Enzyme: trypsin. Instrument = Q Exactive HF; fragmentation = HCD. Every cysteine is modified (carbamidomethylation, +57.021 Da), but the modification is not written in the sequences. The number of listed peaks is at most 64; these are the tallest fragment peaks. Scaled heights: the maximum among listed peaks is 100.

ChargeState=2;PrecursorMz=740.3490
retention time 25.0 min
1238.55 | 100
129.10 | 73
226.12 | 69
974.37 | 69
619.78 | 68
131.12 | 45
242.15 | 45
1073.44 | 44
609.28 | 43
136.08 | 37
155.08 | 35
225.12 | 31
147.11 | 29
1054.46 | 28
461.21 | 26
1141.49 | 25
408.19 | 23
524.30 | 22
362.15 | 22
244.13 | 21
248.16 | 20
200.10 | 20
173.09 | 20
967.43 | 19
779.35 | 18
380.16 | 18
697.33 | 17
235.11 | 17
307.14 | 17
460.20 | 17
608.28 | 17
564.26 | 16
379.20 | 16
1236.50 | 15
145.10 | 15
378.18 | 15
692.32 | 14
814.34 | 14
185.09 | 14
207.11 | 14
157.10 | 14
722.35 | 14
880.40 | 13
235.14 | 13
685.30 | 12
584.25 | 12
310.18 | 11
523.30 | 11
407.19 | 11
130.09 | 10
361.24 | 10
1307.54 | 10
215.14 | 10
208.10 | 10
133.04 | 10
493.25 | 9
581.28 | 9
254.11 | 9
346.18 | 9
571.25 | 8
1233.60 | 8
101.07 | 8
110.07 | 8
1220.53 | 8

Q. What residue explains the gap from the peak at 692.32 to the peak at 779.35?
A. A difference of 87.03 is observed; it matches serine (S), residue mass 87.03.

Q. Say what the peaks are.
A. 147.11: y1 +K | 378.18: y3 +CA | 564.26: y4 +W | 692.32: y6 +GA | 779.35: y7 +S | 880.40: y8 +T | 967.43: y9 +S | 1054.46: y10 +S | 1141.49: y11 +S | 571.25: y11^2 | 1238.55: y12 +P | 619.78: y12^2 | 242.15: b2 +LQ | 129.10: y1-H2O | 130.09: y1-NH3 | 1220.53: y12-H2O | 225.12: b2-NH3 | 460.20: internal-PSSST | 101.07: imm. Q | 133.04: imm. C(cam)

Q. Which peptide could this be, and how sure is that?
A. LQPSSSTSGAWCAK, probability 99%
Another precursor seems to contribute: ATAYVCENYTCK/2 at m/z 740.32, with 173.09: b2 | 244.13: b3 | 307.14: y2 | 407.19: b4 | 408.19: y3 | 685.30: y5 | 814.34: y6 | 974.37: y7 | 1073.44: y8 | 1236.50: y9 | 1307.54: y10